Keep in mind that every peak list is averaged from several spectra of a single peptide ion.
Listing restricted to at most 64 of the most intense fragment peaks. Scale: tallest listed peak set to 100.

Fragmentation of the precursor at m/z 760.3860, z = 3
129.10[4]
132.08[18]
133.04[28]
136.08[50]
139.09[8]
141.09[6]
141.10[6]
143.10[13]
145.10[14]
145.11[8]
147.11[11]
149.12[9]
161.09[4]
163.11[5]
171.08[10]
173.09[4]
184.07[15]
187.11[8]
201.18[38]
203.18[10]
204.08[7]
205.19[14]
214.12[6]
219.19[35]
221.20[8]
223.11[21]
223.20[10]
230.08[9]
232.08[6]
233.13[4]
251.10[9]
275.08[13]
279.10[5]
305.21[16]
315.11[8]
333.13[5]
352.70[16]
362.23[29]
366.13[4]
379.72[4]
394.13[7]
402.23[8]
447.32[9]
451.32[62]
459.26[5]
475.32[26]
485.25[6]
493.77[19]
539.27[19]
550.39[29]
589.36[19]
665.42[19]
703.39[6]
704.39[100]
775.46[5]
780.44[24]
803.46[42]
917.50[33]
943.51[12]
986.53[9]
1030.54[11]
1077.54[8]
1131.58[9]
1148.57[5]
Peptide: (+304.21)-GLNDVNC(+57.02)ATSYDDVK(+304.21), probability 0.99
Modifications: an iTRAQ 8-plex tag on the N-terminus, carbamidomethylation on C7 and an iTRAQ 8-plex tag on K15
Calculated mass: 2278.1361 Da
Explained intensity: 66%
Bonds covered: 14 of 14
Protein: Respiratory nitrate reductase 1 alpha chain (narG, P09152)
Location: 487-501
Annotation:
ion	m/z
y1	451.32
y2	550.39
y3	665.42
y4	780.44
y5	943.51
y6	1030.54
y7	1131.58
b1	362.23
b2	475.32
b3	589.36
b4	704.39
b5	803.46
b6	917.50
b7	1077.54
b8	1148.57
a2	447.32
a5	775.46
int AT-CO	145.10
int AT	173.09
int C(+57.02)A-CO	204.08
int VN	214.12
int SY-CO	223.11
int ND	230.08
int C(+57.02)A	232.08
int SY	251.10
int NC(+57.02)	275.08
int YD	279.10
int C(+57.02)AT-H2O	315.11
int C(+57.02)AT	333.13
int SYD	366.13
int YDD	394.13
imm. C(cam)	133.04
imm. Y	136.08
whole tag	305.21

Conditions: Source species: Escherichia coli. Precursor fragmentation: HCD.